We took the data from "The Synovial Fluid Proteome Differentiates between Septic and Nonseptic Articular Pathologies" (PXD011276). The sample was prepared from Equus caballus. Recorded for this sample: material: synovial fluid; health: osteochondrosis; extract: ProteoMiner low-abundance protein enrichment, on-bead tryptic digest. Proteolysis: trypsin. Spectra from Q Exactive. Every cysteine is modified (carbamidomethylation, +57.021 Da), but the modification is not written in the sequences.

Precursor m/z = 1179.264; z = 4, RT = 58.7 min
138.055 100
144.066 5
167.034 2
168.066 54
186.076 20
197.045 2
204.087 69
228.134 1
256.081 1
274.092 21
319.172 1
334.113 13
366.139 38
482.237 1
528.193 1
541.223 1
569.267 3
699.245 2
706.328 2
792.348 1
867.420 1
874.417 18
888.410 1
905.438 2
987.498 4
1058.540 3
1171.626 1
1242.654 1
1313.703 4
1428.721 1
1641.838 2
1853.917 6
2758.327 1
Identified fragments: -
Peptide: unknown